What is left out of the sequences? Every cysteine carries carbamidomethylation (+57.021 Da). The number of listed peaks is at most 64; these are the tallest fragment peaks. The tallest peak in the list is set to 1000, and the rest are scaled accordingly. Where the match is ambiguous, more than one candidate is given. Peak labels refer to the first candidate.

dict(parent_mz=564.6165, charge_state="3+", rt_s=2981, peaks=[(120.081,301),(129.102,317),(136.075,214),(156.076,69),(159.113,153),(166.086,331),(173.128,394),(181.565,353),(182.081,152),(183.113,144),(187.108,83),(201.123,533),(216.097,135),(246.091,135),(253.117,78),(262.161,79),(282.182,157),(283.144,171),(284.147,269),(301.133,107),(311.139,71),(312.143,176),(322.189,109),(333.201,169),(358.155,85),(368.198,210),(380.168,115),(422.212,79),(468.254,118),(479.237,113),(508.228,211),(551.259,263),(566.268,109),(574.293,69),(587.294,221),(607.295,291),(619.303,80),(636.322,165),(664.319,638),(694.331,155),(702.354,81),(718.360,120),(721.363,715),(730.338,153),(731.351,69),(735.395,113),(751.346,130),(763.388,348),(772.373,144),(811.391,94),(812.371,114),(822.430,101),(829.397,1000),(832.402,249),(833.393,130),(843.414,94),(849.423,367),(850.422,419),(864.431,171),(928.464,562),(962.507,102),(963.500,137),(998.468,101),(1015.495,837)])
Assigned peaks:
166.086 → y1 +F
322.189 → y2 +R
551.259 → y4 +ND
721.363 → y6 +GL
849.423 → y7 +Q
962.507 → y8 +L
216.097 → b2 +TN
730.338 → b6
843.414 → b7 +L
422.212 → b7(2+)
832.402 → y7-NH3
120.081 → F immonium
Top candidate: TNEKEQLQGLNDRF, 0.99
Modifications: none; Calculated mass: 1690.8275 Da; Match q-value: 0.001; Organism: Homo sapiens

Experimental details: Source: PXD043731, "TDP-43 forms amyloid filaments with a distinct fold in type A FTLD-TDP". Source species: Homo sapiens. The proteins were cleaved with chymotrypsin. The instrument was Orbitrap Eclipse, and the fragmentation method was HCD.